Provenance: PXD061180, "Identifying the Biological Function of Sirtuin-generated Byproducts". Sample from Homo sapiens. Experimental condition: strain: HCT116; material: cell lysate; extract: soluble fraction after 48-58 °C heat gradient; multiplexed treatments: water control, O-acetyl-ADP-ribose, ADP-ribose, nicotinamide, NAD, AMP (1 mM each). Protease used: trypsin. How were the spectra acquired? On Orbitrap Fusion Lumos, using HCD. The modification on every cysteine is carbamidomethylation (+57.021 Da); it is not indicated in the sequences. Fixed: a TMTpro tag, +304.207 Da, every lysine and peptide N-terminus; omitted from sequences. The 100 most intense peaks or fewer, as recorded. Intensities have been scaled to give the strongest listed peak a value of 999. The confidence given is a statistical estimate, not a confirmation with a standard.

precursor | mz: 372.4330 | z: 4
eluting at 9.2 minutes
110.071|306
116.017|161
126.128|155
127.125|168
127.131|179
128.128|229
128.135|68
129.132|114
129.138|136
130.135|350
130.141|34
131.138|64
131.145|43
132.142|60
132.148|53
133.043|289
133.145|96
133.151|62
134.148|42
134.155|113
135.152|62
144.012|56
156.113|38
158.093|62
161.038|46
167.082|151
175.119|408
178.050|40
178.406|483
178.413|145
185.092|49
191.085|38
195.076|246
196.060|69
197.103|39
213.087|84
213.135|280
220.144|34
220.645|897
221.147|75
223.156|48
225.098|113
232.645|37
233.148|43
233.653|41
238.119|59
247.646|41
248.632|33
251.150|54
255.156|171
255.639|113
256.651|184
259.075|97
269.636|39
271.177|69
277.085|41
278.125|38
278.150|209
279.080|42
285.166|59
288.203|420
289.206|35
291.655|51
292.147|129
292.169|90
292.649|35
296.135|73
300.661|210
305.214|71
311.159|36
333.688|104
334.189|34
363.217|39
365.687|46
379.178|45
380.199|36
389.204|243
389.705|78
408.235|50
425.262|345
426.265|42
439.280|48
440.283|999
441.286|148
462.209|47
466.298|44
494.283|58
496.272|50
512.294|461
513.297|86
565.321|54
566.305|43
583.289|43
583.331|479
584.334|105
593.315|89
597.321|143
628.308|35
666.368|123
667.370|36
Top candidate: CYEM[Oxidation]ASHLR
Reliability: firm, 99%
Mods: oxidation on M4
Explained intensity: 51%
Bond coverage: 7 of 8
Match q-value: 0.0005
Species: Homo sapiens
Stretches of unproven order: C1-Y2
Assignments: 110.07 immonium H, 126.13 reporter, 127.13 reporter, 127.13 reporter, 128.13 reporter, 128.14 reporter, 129.13 reporter, 129.14 reporter, 130.14 reporter, 130.14 reporter, 131.14 reporter, 131.15 reporter, 132.14 reporter, 132.15 reporter, 133.04 immonium C(cam), 133.15 reporter, 133.15 reporter, 134.15 reporter, 134.16 reporter, 135.15 reporter, 158.09 y(1)-NH3, 175.12 y(1), 213.14 y(3)++, 247.65 y(4)-H2O++, 256.65 y(4)++, 271.18 y(2)-NH3, 278.13 int. ASH-H2O, 288.20 y(2), 289.21 y(2) isotope, 292.17 y(5)++, 296.14 int. ASH, 305.21 tag ion, 333.69 y(6)-CH4SO++, 334.19 y(6)-CH4SO++ isotope, 365.69 y(6)++, 408.24 y(3)-NH3, 425.26 y(3), 426.27 y(3) isotope, 494.28 y(4)-H2O, 512.29 y(4), 513.30 y(4) isotope, 565.32 y(5)-H2O, 566.31 y(5)-NH3, 583.33 y(5), 584.33 y(5) isotope, 628.31 b(2), 666.37 y(6)-CH4SO, 667.37 y(6)-CH4SO isotope